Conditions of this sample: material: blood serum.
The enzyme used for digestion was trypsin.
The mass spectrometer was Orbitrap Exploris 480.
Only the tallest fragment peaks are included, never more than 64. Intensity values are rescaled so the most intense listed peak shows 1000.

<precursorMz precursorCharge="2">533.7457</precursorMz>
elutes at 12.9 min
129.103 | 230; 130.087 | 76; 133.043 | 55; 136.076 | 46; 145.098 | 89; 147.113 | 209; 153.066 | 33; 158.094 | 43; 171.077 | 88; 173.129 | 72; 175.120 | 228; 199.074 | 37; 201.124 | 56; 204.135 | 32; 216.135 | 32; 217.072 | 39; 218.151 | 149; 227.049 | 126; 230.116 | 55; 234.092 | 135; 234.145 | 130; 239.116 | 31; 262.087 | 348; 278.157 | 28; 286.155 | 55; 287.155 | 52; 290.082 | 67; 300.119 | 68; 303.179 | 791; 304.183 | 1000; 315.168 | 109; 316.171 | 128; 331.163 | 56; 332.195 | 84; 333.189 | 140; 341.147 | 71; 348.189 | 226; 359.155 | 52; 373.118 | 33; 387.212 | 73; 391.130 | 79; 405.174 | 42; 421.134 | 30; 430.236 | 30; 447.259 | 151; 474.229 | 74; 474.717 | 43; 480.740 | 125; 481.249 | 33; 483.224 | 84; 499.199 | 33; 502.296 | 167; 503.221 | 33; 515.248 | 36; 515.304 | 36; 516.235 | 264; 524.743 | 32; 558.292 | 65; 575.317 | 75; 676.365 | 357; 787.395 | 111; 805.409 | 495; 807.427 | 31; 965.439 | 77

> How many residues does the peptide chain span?
9 residues long.

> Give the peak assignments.
147.113 (y(1) +K), 234.145 (y(2) +S), 348.189 (y(3) +N), 447.259 (y(4) +V), 575.317 (y(5) +Q), 676.365 (y(6) +T), 805.409 (y(7) +E), 965.439 (y(8) +C[Carbamidomethyl]), 483.224 (y(8)²⁺), 262.087 (b(2) +TC[Carbamidomethyl]), 391.130 (b(3) +E), 129.103 (y(1)-H2O), 130.087 (y(1)-NH3), 216.135 (y(2)-H2O), 331.163 (y(3)-NH3), 430.236 (y(4)-NH3), 558.292 (y(5)-NH3), 787.395 (y(7)-H2O), 373.118 (b(3)-H2O), 234.092 (a(2)), 524.743 (prec-H2O²⁺), 341.147 (internal ETQ-H2O), 359.155 (internal ETQ), 133.043 (C(cam) immonium)

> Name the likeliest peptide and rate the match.
TC[Carbamidomethyl]ETQVNSK (prob. 0.99)

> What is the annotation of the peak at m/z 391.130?
The peak at m/z 391.130 belongs to b(3), i.e. the first 3 residues (TCE), charge 1+.

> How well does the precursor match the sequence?
The theoretical value, m/z 533.7453, yields a relative error of +0.7 ppm.